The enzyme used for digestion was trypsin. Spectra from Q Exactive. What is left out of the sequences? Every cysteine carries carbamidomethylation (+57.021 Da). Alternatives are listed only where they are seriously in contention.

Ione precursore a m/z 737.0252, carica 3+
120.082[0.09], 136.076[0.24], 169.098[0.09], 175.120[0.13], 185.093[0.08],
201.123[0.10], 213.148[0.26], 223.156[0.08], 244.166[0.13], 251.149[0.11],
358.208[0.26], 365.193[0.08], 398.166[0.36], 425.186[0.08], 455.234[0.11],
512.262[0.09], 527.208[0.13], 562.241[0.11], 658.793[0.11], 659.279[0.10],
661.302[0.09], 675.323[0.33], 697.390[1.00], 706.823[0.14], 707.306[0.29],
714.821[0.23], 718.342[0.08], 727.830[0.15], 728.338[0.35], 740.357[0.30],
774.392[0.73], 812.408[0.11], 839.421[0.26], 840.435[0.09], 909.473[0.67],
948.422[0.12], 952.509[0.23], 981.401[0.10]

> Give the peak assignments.
120.082  F immonium
136.076  Y immonium
169.098  internal PA
223.156  a2
244.166  y2
251.149  b2
358.208  y3
365.193  b3
398.166  internal PAGGD
455.234  y8^2
512.262  b4
527.208  internal PAGGDE
562.241  internal HNFY
661.302  y13-NH3^2
675.323  b5
697.390  y6
718.342  y14^2
774.392  b6
812.408  y7
909.473  y8

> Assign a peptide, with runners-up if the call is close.
#1 IHNFYVPAGGDEPDPEINPK | near certain, 99%

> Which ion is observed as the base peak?
m/z 697.390, ion y6, the last 6 residues (PEINPK), charge 1+.